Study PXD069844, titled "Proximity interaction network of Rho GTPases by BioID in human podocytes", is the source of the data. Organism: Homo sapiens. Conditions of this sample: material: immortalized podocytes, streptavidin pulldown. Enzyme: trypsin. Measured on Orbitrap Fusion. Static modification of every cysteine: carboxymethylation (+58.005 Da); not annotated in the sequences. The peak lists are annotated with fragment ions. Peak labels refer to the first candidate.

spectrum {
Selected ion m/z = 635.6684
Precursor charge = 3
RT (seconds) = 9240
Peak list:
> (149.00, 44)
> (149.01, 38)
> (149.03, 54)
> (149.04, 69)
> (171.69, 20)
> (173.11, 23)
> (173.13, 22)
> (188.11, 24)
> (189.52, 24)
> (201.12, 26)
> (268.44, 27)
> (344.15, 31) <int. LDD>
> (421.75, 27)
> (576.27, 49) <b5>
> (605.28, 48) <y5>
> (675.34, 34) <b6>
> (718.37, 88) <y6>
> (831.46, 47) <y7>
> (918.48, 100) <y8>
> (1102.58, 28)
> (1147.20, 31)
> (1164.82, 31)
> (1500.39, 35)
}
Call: VDTM(ox)IVQAISLLDDLDK
Est. probability: 0.90
Modifications: oxidation on M4
Chemical formula: C82H141N19O30S
Calculated monoisotopic mass: 1903.9812 Da
Mass error: +1.1 ppm
Share of listed intensity explained: 43%
Taxon: Homo sapiens
Measured neutral mass: 1903.983 Da